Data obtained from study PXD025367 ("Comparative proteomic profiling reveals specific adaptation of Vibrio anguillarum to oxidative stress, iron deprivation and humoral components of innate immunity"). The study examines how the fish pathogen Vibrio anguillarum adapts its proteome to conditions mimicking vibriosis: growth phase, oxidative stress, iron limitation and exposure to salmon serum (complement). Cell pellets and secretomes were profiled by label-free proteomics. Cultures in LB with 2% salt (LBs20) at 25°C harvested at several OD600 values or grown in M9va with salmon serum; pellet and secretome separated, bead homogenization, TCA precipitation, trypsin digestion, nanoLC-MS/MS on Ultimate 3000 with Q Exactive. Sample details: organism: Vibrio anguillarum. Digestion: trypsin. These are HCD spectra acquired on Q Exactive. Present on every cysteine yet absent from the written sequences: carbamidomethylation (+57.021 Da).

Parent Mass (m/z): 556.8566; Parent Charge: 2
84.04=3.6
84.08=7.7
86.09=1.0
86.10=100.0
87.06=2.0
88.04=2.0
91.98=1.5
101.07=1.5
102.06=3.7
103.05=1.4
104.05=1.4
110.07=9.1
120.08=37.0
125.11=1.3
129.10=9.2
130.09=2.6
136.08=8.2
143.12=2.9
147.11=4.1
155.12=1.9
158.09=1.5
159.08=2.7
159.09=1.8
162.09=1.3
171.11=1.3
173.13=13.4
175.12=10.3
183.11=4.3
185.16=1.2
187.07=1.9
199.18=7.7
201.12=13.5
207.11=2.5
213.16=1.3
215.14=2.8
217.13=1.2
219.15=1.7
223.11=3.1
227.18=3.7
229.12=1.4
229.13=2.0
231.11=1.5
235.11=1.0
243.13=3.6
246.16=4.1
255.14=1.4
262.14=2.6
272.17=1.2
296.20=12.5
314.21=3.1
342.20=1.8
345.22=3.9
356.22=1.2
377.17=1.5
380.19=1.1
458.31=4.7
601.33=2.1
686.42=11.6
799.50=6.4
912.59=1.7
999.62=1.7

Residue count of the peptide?
Its length is 10 residues.

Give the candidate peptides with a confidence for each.
LSLLEVLVAR
Match confidence: 99%

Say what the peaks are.
84.04 = E-H2O immonium; 86.10 = L/I immonium; 102.06 = E immonium; 143.12 = VA-CO internal; 158.09 = y1-NH3+; 171.11 = VA internal; 173.13 = a2+; 175.12 = y1+; 183.11 = b2-H2O+; 185.16 = VL-CO internal; 199.18 = LL-CO internal; 201.12 = b2+; 213.16 = VL internal; 215.14 = LE-CO internal; 227.18 = LL internal; 229.12 = EV internal; 229.13 = y2-NH3+; 243.13 = LE internal; 246.16 = y2+; 296.20 = b3-H2O+; 314.21 = b3+; 342.20 = LEV internal; 345.22 = y3+; 356.22 = LLE internal; 458.31 = y4+; 686.42 = y6+; 799.50 = y7+; 912.59 = y8+; 999.62 = y9+

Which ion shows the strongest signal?
At m/z 86.10 the ion is L/I immonium, which denotes the immonium ion of leucine or isoleucine.

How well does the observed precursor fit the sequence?
Calculated m/z: 556.8555; error: +1.9 ppm.

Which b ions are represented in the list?
b2 and b3.

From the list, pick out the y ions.
y1, y2, y3, y4, y6, y7, y8 and y9.